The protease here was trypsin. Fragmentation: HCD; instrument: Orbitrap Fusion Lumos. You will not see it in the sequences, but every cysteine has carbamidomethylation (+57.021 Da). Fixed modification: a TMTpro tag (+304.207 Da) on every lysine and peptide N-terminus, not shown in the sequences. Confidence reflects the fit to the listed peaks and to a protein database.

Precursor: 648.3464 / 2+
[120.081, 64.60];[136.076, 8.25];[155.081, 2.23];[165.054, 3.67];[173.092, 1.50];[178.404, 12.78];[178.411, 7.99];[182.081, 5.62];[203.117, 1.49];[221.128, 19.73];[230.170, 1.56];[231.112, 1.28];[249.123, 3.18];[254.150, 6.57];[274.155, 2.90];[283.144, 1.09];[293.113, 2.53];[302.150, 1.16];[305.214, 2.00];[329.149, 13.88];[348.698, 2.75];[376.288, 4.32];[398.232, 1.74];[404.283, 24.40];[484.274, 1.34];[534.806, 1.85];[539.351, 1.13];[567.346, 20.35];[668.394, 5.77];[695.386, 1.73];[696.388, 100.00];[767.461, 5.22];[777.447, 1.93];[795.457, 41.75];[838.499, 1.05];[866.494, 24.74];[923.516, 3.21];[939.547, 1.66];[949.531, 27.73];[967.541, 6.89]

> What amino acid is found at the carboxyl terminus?
Tyrosine (Y).

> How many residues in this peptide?
The peptide has 8 residues.

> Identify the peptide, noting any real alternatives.
VYEVATFY
Confidence in the match: 99%

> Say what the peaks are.
y1 (182.081) | y2 (329.149) | b1 (404.283) | b2 (567.346) | b3 (696.388) | b4 (795.457) | b5 (866.494) | b6 (967.541) | b4-H2O (777.447) | b6-H2O (949.531) | a1 (376.288) | a2 (539.351) | a3 (668.394) | a4 (767.461) | a5 (838.499) | a6 (939.547) | internal AT-H2O (155.081) | internal AT (173.092) | internal TF-CO (221.128) | internal TF-H2O (231.112) | internal TF (249.123) | internal YE (293.113) | immonium F (120.081) | immonium Y (136.076) | tag ion (305.214)